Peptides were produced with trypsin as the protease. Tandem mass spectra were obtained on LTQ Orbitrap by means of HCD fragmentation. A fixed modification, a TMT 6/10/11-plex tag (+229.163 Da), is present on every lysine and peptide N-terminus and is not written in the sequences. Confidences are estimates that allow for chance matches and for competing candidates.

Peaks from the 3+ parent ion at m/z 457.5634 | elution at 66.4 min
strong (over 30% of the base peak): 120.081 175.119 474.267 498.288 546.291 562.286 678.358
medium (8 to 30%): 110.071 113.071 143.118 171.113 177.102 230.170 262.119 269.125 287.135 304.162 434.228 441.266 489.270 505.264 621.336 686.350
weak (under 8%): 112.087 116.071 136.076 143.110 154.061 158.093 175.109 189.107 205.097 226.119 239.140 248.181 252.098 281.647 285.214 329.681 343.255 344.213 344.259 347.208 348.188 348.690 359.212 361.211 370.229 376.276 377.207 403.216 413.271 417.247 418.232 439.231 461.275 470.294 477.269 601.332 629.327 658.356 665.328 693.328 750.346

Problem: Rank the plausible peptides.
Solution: M(ox)GAGMGFGLER (confidence 85%); else MGAGM(ox)GFGLER (confidence 10%)
These differ only in where the modification sits.

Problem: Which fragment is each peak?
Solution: y1 175.119, y2 304.162, y3 417.247, y4 474.267, y5 621.336, y6 678.358, b1 377.207, b2 434.228, b3 505.264, b4 562.286, b5 693.328, b6 750.346, y1-NH3 158.093, y2-NH3 287.135, b2-CH4SO 370.229, b3-CH4SO 441.266, b4-CH4SO 498.288, b5-CH4SO 629.327, b6-CH4SO 686.350, a3 477.269, a5 665.328, internal GL-CO 143.118, internal GL 171.113, internal GF-CO 177.102, internal GF 205.097, internal GFG 262.119, immonium R-NH3 112.087, immonium F 120.081, whole tag 230.170

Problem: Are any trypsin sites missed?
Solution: Zero.

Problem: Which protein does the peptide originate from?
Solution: Heterogeneous nuclear ribonucleoprotein M (HNRNPM, P52272), residues 486 to 496.